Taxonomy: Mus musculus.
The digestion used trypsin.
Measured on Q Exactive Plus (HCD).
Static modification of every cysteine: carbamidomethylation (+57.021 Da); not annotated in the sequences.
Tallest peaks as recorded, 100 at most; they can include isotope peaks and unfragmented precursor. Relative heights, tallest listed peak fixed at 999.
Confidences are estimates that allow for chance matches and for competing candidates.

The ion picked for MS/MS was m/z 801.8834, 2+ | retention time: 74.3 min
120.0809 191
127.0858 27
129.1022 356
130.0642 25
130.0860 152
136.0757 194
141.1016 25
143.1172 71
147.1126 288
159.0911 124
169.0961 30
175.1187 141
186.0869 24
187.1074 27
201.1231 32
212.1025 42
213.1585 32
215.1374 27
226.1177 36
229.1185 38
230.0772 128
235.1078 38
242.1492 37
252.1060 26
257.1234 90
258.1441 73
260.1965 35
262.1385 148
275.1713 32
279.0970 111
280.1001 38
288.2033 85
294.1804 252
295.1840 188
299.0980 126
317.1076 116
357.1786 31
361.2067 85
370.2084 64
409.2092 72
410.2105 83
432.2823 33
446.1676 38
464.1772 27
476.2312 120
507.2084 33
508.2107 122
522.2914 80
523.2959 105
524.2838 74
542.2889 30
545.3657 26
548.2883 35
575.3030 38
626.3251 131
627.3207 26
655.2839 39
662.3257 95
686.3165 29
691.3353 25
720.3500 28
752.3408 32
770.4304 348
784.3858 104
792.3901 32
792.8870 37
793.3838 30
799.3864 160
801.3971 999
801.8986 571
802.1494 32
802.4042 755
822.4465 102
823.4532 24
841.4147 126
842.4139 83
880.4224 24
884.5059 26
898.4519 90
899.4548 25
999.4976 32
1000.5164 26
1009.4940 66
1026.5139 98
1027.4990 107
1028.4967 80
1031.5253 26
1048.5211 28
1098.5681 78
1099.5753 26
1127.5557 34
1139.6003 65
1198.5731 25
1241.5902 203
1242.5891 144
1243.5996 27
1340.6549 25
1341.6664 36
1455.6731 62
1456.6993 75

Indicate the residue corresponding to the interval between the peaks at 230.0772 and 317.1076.
Subtraction gives 87.0304, which matches the residue mass of serine (S) (87.0320).

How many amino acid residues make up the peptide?
Peptide length = 13 residues.

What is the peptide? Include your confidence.
DNSFLQVHNCIQK
Confidence: 90%

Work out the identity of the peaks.
120.0809 = imm. F; 129.1022 = y1-H2O; 130.0860 = y1-NH3; 147.1126 = y1; 230.0772 = b2; 258.1441 = y2-NH3; 275.1713 = y2; 299.0980 = b3-H2O; 317.1076 = b3; 446.1676 = b4-H2O; 464.1772 = b4; 548.2883 = y4; 662.3257 = y5; 792.8870 = prec-H2O++; 793.3838 = prec-H2O++ 13C; 799.3864 = y6; 898.4519 = y7; 899.4548 = y7 13C; 1009.4940 = y8-NH3; 1026.5139 = y8; 1139.6003 = y9

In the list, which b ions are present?
b2, b3 and b4.